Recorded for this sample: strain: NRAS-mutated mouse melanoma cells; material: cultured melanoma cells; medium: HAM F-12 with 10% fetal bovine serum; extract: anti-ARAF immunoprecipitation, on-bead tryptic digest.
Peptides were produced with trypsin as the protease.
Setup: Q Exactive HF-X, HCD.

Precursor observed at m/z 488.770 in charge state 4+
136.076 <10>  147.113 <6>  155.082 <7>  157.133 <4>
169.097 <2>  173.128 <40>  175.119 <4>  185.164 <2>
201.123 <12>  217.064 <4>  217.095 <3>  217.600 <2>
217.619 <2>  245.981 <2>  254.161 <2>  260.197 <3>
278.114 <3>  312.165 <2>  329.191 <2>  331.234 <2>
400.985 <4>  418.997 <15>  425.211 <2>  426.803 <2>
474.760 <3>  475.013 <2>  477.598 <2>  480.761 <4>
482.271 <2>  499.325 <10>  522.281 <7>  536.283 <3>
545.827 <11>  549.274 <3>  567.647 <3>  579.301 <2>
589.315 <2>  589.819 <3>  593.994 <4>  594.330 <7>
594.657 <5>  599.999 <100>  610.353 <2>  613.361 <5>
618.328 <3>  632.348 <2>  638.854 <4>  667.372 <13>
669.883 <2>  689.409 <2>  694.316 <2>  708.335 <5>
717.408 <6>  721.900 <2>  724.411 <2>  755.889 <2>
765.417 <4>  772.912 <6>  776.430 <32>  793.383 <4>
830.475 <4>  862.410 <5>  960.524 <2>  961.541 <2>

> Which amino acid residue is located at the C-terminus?
R = arginine.

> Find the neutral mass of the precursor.
Multiplying (m/z − 1.00728) by 4 gives a neutral mass of 1951.051 Da.

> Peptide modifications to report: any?
No, none.

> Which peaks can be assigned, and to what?
b2 155.08
PA internal 169.10
y1 175.12
y2-H2O 254.16
y3-NH3 312.17
y3 329.19
y15 3+ 477.60
y5-NH3 482.27
b6 522.28
y11 2+ 545.83
y18 3+ 567.65
y19 3+ 600.00
y12 2+ 610.35
y20 3+ 632.35
y13 2+ 638.85
y14 2+ 667.37
y8 724.41
b17 2+ 755.89
y17 2+ 772.91
b10 862.41
y10-NH3 960.52

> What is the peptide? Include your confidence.
GPPRGGPGGELPRGPAGLGPR, high, 99%

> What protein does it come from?
Eukaryotic translation initiation factor 4 gamma 1 (Eif4g1, Q6NZJ6), residues 686 to 706.

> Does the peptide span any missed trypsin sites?
Yes, 2: after R4 and R13.

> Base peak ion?
The peak at m/z 599.999 comes from y19 3+, that is, the last 19 residues (PRGGPGGELPRGPAGLGPR), charge 3+.